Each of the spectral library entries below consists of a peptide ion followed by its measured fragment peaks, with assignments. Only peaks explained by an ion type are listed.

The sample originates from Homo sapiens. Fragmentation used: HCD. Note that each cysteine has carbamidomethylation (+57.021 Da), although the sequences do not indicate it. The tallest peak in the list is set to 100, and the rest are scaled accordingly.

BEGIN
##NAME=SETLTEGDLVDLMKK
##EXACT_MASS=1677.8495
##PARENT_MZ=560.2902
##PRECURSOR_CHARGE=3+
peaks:
m/z 189.087, intensità 100 <a2>; m/z 217.082, intensità 83 <b2>;
m/z 187.144, intensità 79 <int TL-CO>; m/z 634.358, intensità 66 <y5>;
m/z 1018.558, intensità 62 <y9>; m/z 624.828, intensità 57 <y11++>;
m/z 1248.648, intensità 43 <y11>; m/z 733.425, intensità 42 <y6>;
m/z 129.102, intensità 32 <y1-H2O>; m/z 215.139, intensità 30 <int TL>;
m/z 1147.600, intensità 28 <y10>; m/z 731.892, intensità 27 <y13++>;
m/z 519.332, intensità 27 <y4>; m/z 846.510, intensità 26 <y7>;
m/z 203.102, intensità 26 <int ET-CO>; m/z 318.129, intensità 24 <b3>;
m/z 300.118, intensità 22 <b3-H2O>; m/z 275.207, intensità 21 <y2>;
m/z 231.097, intensità 21 <int ET>; m/z 406.247, intensità 20 <y3>;
m/z 815.339, intensità 16 <b8-H2O>; m/z 681.368, intensità 15 <y12++>;
m/z 147.112, intensità 13 <y1>; m/z 260.143, intensità 13 <int MK>;
m/z 509.784, intensità 13 <y9++>; m/z 574.304, intensità 12 <y10++>;
m/z 722.888, intensità 12 <y13-H2O++>; m/z 961.530, intensità 12 <y8>;
m/z 403.146, intensità 11 <int TEGD>; m/z 928.416, intensità 10 <b9-H2O>;
m/z 565.300, intensità 10 <y10-H2O++>; m/z 316.186, intensità 10 <int TLT>;
m/z 413.202, intensità 9 <b4-H2O>
END
Probability correct: 99%